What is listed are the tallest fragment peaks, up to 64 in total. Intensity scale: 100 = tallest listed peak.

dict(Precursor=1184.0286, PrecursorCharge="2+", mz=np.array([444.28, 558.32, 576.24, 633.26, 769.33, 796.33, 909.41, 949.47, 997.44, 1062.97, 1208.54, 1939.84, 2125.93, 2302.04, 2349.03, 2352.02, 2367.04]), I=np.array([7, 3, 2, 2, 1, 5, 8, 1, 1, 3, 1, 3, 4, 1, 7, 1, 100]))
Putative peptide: LEWM(ox)GYISYDGSNNYNPSLK (fairly confident)
Molecular formula: C106H151N25O35S; Explained intensity: 87%; Backbone bonds with an ion: 9 of 19; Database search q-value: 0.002; Residues the ladder does not order: L1-E2, W3-M4, S8-Y9, D10-S12, N13-Y15, P17-K20
Ions assigned:
m/z 2367.04: prec
m/z 909.41: b7
m/z 444.28: y4
m/z 796.33: b6
m/z 558.32: y5
m/z 1062.97: y18++
m/z 576.24: b4
m/z 633.26: b5
m/z 1208.54: y11
m/z 949.47: y8

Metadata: Source species: Rattus norvegicus. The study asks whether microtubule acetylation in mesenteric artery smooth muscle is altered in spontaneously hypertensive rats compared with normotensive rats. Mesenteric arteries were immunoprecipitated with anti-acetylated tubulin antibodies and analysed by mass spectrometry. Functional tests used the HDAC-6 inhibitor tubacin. Conditions of this sample: material: mesenteric artery; extract: anti-acetylated tubulin immunoprecipitation, trypsin and Glu-C digest. Protein digestion was performed with trypsin. The measurements were made on timsTOF Pro. Multiply charged fragments may be listed at their singly charged m/z, since the data were charge-deconvoluted.